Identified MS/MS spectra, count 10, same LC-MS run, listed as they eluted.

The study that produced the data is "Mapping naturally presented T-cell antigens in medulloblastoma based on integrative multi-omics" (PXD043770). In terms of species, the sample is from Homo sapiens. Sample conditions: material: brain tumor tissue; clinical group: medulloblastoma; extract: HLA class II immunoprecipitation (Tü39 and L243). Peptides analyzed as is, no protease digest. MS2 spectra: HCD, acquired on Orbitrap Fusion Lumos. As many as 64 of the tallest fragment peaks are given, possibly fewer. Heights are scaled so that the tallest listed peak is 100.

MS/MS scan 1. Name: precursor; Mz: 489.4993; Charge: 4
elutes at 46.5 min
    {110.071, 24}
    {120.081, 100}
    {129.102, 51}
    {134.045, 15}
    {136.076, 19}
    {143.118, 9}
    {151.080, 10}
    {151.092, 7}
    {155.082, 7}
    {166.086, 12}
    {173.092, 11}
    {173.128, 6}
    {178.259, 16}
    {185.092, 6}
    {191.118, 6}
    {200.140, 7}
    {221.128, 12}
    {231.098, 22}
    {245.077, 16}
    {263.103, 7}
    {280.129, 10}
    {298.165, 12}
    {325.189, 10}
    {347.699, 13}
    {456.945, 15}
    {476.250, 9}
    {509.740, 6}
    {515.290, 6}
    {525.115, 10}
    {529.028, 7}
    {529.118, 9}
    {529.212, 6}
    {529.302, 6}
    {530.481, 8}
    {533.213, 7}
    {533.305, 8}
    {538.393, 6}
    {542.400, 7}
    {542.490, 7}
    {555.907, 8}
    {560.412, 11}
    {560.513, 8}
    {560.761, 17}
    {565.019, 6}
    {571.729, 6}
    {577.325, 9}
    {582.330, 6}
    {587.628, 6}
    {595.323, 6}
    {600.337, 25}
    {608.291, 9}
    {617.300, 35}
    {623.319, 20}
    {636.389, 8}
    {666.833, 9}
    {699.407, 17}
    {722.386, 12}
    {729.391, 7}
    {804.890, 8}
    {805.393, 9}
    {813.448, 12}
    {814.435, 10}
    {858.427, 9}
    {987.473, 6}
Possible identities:
1) FAKEFVISDRKELEED - 90%
Peaks accounted for:
* 120.081 = immonium F
* 134.045 = y1
* 191.118 = a2
* 245.077 = y2-H2O
* 476.250 = b4
* 560.761 = y9 2+
* 595.323 = a5
* 608.291 = y10-H2O 2+
* 617.300 = y10 2+
* 623.319 = b5
* 666.833 = y11 2+
* 722.386 = b6
* 804.890 = y13 2+
* 805.393 = y13 2+ isotope

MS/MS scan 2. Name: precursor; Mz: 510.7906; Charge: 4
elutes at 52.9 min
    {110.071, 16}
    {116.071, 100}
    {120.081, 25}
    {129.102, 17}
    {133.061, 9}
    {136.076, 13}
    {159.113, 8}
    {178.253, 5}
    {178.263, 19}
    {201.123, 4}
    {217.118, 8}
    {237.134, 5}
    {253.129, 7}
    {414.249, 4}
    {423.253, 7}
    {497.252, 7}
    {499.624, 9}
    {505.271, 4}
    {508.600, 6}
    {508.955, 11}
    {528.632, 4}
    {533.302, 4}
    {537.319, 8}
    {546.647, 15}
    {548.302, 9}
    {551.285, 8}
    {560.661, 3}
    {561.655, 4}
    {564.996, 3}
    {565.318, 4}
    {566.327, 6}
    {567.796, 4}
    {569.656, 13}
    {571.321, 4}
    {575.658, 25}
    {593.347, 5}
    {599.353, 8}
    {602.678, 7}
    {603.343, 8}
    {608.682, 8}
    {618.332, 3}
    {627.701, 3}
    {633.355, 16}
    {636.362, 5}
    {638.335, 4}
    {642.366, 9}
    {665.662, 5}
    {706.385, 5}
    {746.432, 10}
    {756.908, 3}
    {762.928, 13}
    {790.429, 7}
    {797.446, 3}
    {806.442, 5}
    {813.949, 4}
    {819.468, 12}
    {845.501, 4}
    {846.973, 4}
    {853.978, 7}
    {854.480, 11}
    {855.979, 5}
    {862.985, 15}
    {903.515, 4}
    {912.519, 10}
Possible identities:
1) FSNRIKVWKDHLISVTP - 99%
Peaks accounted for:
* 110.071 = immonium H
* 116.071 = y1
* 120.081 = immonium F
* 201.123 = IS internal
* 217.118 = y2
* 253.129 = b4 2+
* 414.249 = b7-H2O 2+
* 423.253 = b7 2+
* 508.955 = b12 3+
* 546.647 = b13 3+
* 575.658 = b14 3+
* 608.682 = b15 3+
* 618.332 = b5
* 642.366 = b16 3+
* 706.385 = b11 2+
* 746.432 = b6
* 762.928 = b12 2+
* 819.468 = b13 2+
* 845.501 = b7
* 853.978 = b14-H2O 2+
* 854.480 = b14-H2O 2+ isotope
* 862.985 = b14 2+
* 903.515 = y15 2+
* 912.519 = b15 2+

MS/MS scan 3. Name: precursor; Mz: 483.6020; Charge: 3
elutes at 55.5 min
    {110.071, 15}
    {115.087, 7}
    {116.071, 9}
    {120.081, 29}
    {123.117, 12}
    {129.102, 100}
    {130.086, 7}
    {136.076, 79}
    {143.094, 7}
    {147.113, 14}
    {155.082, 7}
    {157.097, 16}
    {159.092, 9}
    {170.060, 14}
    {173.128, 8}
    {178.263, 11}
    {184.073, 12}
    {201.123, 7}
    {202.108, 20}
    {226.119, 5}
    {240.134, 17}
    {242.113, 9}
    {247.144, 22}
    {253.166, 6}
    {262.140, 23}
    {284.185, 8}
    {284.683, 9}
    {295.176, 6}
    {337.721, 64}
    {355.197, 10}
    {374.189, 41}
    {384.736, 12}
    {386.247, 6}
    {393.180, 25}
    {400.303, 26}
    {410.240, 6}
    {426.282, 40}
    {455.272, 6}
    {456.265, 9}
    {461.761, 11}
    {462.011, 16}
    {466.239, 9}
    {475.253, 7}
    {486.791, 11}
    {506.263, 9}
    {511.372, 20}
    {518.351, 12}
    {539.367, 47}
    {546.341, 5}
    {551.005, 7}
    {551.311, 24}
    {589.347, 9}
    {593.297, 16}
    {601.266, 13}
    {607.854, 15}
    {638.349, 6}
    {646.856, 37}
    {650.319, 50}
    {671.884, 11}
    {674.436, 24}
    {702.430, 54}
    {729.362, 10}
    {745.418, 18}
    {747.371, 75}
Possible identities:
1) GVLRIYPGSLMDK - 99%
Peaks accounted for:
* 129.102 = a2
* 130.086 = y1-NH3
* 136.076 = immonium Y
* 147.113 = y1
* 155.082 = PG internal
* 157.097 = b2
* 173.128 = SL-CO internal
* 201.123 = SL internal
* 242.113 = PGS internal
* 262.140 = y2
* 355.197 = PGSL internal
* 374.189 = y7 2+
* 393.180 = y3
* 426.282 = b4
* 506.263 = y4
* 511.372 = a5
* 539.367 = b5
* 546.341 = LRIY internal
* 593.297 = y5
* 601.266 = PGSLMD internal
* 646.856 = y11 2+
* 650.319 = y6
* 674.436 = a6
* 702.430 = b6
* 729.362 = y7-H2O
* 747.371 = y7

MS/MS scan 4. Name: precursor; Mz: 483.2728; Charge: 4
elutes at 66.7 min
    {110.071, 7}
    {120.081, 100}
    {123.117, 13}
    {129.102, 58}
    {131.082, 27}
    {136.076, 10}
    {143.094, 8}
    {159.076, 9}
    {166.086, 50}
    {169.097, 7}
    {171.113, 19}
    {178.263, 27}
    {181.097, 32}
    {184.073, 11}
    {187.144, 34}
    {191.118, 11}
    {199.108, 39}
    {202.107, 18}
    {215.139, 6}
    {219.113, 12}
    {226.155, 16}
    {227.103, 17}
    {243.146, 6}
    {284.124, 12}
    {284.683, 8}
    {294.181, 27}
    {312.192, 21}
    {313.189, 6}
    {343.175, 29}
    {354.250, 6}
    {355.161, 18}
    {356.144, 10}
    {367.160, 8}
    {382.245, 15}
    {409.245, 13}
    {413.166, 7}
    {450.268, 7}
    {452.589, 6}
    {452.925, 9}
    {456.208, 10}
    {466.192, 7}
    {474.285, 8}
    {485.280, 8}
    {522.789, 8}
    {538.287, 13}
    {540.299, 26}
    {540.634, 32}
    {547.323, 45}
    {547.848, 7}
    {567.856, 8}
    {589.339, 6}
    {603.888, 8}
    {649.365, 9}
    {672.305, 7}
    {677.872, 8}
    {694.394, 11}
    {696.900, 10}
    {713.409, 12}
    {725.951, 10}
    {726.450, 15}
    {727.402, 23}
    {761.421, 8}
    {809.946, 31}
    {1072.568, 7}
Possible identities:
1) PTIPEEEAKKLFPKGVF - 99%
Peaks accounted for:
* 120.081 = immonium F
* 166.086 = y1
* 171.113 = a2
* 181.097 = b2-H2O
* 187.144 = TI-CO internal
* 199.108 = b2
* 215.139 = TI internal
* 226.155 = PK internal
* 227.103 = PE internal
* 294.181 = b3-H2O
* 312.192 = b3
* 356.144 = PEE internal
* 382.245 = PKGV internal
* 409.245 = b4
* 450.268 = y4
* 538.287 = b5
* 540.299 = y14 3+
* 540.634 = y14 3+ isotope
* 547.323 = y5
* 567.856 = y10 2+
* 694.394 = y6
* 696.900 = y12 2+
* 761.421 = y13 2+
* 809.946 = y14 2+

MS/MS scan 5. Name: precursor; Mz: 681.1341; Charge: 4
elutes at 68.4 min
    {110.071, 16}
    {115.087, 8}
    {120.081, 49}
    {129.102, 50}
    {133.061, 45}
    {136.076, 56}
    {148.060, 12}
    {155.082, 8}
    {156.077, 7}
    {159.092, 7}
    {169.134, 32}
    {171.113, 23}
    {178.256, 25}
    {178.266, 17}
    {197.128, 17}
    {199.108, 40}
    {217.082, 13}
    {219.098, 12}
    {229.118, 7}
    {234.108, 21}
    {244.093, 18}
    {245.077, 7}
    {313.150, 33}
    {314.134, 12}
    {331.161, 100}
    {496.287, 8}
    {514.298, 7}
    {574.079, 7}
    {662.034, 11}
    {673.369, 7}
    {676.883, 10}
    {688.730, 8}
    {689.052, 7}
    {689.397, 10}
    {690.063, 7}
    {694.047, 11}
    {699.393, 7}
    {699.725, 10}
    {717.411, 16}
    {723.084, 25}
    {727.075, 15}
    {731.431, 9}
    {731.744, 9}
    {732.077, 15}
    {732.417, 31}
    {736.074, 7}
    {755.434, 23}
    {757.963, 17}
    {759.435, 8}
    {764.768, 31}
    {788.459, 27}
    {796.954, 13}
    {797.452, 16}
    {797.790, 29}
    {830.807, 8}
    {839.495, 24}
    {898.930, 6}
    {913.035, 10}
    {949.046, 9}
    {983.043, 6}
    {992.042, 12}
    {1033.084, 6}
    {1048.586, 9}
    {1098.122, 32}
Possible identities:
1) KAGKEPGLQIWRVEKFDLVPVPTN - 90%
Peaks accounted for:
* 120.081 = b3-H2O 2+
* 133.061 = y1
* 155.082 = PG internal
* 159.092 = immonium W
* 169.134 = VP-CO internal
* 171.113 = GL internal
* 197.128 = VP internal
* 199.108 = PT internal
* 217.082 = y2-NH3
* 229.118 = VE internal
* 234.108 = y2
* 313.150 = y3-H2O
* 314.134 = y3-NH3
* 331.161 = y3
* 496.287 = b5-H2O
* 514.298 = b5
* 676.883 = precursor-NH3 4+
* 699.393 = b18 3+
* 699.725 = b18 3+ isotope
* 764.768 = b20 3+
* 796.954 = b14 2+
* 797.452 = b14 2+ isotope
* 797.790 = b21 3+
* 983.043 = b17-H2O 2+
* 992.042 = b17 2+
* 1048.586 = b18 2+
* 1098.122 = b19 2+

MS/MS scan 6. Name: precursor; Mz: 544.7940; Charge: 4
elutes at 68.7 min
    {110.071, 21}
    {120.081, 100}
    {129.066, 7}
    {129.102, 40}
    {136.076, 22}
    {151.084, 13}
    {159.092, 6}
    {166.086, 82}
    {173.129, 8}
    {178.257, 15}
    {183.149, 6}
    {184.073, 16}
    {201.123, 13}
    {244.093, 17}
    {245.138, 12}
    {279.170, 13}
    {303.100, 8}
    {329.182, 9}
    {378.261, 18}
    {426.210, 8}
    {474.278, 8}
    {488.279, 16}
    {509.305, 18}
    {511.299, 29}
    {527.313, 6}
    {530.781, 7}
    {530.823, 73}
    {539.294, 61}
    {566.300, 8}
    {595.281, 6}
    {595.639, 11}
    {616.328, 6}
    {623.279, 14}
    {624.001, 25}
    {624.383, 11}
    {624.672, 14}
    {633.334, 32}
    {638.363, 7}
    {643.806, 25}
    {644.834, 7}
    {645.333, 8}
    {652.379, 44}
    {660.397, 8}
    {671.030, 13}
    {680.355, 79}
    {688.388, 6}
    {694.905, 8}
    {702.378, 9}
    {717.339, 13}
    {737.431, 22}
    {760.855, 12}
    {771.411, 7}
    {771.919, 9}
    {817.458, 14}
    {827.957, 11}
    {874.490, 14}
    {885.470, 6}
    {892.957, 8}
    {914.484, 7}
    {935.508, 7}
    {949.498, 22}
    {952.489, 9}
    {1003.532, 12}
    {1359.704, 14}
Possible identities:
1) AGDIEHPRAIALDPRDGILF - 99%
Peaks accounted for:
* 110.071 = immonium H
* 120.081 = immonium F
* 129.066 = b2
* 166.086 = y1
* 244.093 = b3
* 279.170 = y2
* 426.210 = PRDG internal
* 530.781 = b10 2+
* 539.294 = PRDGI internal
* 566.300 = b11 2+
* 595.281 = a6
* 595.639 = b17 3+
* 623.279 = b6
* 633.334 = b18 3+
* 652.379 = PRDGIL internal
* 671.030 = b19 3+
* 680.355 = b13 2+
* 702.378 = y19 3+
* 817.458 = y7
* 892.957 = b17 2+
* 949.498 = b18 2+
* 1359.704 = b13

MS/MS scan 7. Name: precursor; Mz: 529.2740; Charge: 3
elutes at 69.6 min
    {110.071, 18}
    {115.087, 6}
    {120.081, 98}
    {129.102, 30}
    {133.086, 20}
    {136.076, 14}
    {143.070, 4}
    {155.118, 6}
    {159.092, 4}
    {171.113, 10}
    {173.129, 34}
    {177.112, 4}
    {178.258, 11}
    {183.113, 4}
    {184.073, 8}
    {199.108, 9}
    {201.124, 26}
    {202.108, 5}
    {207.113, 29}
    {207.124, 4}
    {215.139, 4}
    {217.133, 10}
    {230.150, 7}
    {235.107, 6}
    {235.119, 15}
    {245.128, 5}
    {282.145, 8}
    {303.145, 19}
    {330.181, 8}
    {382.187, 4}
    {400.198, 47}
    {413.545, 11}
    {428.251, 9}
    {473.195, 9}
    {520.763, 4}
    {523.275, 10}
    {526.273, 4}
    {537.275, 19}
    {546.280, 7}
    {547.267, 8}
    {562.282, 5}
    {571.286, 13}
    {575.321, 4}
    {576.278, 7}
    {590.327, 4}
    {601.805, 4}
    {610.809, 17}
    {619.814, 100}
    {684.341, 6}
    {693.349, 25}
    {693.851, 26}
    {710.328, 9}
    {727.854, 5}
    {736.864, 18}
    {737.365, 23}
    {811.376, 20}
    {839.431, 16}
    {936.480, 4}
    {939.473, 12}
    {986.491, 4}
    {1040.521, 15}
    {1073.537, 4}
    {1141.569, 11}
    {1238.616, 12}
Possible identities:
1) LSFPTTKTYFPHF - 99%
Peaks accounted for:
* 110.071 = immonium H
* 120.081 = immonium F
* 136.076 = immonium Y
* 171.113 = PT-CO internal
* 173.129 = a2
* 183.113 = b2-H2O
* 199.108 = PT internal
* 201.124 = b2
* 207.113 = SF-CO internal
* 207.124 = PH-CO internal
* 217.133 = FP-CO internal
* 230.150 = TK internal
* 235.107 = SF internal
* 235.119 = PH internal
* 245.128 = FP internal
* 303.145 = y2
* 330.181 = b3-H2O
* 382.187 = y3-H2O
* 400.198 = y3
* 413.545 = y10 3+
* 428.251 = PTTK internal
* 520.763 = y8 2+
* 523.275 = precursor-H2O 3+
* 547.267 = y4
* 562.282 = y9-H2O 2+
* 571.286 = y9 2+
* 610.809 = y10-H2O 2+
* 619.814 = y10 2+
* 684.341 = y11-H2O 2+
* 693.349 = y11 2+
* 693.851 = y11 2+ isotope
* 710.328 = y5
* 727.854 = y12-H2O 2+
* 736.864 = y12 2+
* 737.365 = y12 2+ isotope
* 811.376 = y6
* 939.473 = y7
* 1040.521 = y8
* 1141.569 = y9
* 1238.616 = y10

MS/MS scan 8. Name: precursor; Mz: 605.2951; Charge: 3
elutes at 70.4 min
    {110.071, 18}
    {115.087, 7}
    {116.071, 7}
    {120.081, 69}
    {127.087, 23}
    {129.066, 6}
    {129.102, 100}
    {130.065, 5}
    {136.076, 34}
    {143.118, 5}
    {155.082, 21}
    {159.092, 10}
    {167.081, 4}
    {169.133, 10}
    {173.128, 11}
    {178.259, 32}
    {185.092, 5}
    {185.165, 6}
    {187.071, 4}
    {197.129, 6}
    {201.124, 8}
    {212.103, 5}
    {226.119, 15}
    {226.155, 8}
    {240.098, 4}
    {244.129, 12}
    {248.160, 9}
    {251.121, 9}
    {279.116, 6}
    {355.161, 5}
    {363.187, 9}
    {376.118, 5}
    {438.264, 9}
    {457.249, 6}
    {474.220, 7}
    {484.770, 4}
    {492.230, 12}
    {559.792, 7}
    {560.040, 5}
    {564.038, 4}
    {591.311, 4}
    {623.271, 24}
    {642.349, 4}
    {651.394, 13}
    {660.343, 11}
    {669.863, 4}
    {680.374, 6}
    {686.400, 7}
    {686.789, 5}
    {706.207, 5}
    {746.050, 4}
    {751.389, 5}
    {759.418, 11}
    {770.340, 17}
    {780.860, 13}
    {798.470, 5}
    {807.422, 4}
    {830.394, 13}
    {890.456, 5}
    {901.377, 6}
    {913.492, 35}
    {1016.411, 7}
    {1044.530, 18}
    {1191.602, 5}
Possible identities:
1) GPVGRIAFDMFMEDKT - 99%
Peaks accounted for:
* 116.071 = y2-NH3 2+
* 120.081 = immonium F
* 127.087 = a2
* 155.082 = b2
* 169.133 = PV-CO internal
* 197.129 = PV internal
* 226.155 = a3
* 244.129 = DK internal
* 248.160 = y2
* 251.121 = MF-CO internal
* 279.116 = MF internal
* 363.187 = y3
* 376.118 = MED internal
* 457.249 = b9 2+
* 474.220 = y4-H2O
* 492.230 = y4
* 623.271 = y5
* 651.394 = b7
* 770.340 = y6
* 780.860 = y13 2+
* 798.470 = b8
* 830.394 = y14 2+
* 901.377 = y7
* 913.492 = b9
* 1016.411 = y8
* 1044.530 = b10
* 1191.602 = b11

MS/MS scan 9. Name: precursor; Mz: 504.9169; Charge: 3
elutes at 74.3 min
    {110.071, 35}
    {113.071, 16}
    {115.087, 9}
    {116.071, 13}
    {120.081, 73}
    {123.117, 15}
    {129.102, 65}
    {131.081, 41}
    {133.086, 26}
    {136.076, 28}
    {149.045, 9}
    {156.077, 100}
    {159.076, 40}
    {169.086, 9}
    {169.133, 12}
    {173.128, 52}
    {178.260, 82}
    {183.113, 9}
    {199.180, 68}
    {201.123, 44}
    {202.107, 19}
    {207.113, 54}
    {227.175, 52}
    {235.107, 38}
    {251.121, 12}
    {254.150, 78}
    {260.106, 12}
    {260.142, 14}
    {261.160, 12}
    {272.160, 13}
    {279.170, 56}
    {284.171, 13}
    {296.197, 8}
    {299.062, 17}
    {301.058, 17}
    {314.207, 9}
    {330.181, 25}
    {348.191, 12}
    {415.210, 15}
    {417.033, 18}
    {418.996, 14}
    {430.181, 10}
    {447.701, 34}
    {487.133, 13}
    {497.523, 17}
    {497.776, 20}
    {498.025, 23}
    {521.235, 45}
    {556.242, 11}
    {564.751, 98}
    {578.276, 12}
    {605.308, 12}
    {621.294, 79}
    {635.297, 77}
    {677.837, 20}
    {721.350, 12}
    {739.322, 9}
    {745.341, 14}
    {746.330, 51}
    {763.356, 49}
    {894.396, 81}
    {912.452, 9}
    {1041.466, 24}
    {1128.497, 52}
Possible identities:
1) ASLLSFMQGYMKH - 99%
Peaks accounted for:
* 110.071 = immonium H
* 120.081 = immonium F
* 131.081 = a2
* 136.076 = immonium Y
* 156.077 = y1
* 159.076 = b2
* 173.128 = SL-CO internal
* 183.113 = SL-H2O internal
* 199.180 = LL-CO internal
* 201.123 = SL internal
* 207.113 = SF-CO internal
* 227.175 = LL internal
* 235.107 = SF internal
* 254.150 = b3-H2O
* 260.106 = MQ internal
* 260.142 = MK internal
* 272.160 = b3
* 284.171 = y2
* 296.197 = SLL-H2O internal
* 314.207 = SLL internal
* 330.181 = LSF-H2O internal
* 348.191 = LSF internal
* 415.210 = y3
* 447.701 = y7 2+
* 521.235 = y8 2+
* 556.242 = y9-NH3 2+
* 564.751 = y9 2+
* 578.276 = y4
* 621.294 = y10 2+
* 635.297 = y5
* 677.837 = y11 2+
* 721.350 = y12 2+
* 746.330 = y6-NH3
* 763.356 = y6
* 894.396 = y7
* 1041.466 = y8
* 1128.497 = y9

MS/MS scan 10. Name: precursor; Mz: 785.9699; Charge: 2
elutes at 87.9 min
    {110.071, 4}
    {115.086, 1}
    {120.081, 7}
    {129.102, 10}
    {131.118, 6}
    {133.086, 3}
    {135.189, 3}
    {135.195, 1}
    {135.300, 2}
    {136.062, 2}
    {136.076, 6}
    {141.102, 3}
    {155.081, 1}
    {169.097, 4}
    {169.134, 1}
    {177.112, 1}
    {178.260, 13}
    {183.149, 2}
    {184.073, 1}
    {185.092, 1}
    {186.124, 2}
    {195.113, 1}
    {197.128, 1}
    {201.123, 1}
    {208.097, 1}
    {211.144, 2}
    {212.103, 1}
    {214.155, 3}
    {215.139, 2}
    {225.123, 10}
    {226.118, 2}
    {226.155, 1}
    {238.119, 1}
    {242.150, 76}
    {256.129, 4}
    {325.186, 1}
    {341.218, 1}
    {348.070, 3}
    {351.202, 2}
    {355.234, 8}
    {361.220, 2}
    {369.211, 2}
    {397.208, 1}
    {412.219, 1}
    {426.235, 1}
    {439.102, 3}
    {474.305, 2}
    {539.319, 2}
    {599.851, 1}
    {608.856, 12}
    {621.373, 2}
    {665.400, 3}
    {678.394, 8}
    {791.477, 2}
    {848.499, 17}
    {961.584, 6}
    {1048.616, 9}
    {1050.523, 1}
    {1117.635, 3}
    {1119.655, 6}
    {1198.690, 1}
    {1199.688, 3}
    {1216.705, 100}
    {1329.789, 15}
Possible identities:
1) IQIPASLGLGFISRV - 99%
Peaks accounted for:
* 120.081 = immonium F
* 141.102 = PA-CO internal
* 169.097 = PA internal
* 183.149 = IP-CO internal
* 201.123 = SL internal
* 211.144 = IP internal
* 214.155 = a2
* 225.123 = b2-NH3
* 238.119 = PAS-H2O internal
* 242.150 = b2
* 256.129 = PAS internal
* 341.218 = LGLG internal
* 355.234 = b3
* 361.220 = y3
* 369.211 = IPAS internal
* 426.235 = PASLG internal
* 474.305 = y4
* 539.319 = PASLGL internal
* 599.851 = y12-H2O 2+
* 608.856 = y12 2+
* 621.373 = y5
* 665.400 = y13 2+
* 678.394 = y6
* 791.477 = y7
* 848.499 = y8
* 961.584 = y9
* 1048.616 = y10
* 1119.655 = y11
* 1198.690 = y12-H2O
* 1199.688 = y12-NH3
* 1216.705 = y12
* 1329.789 = y13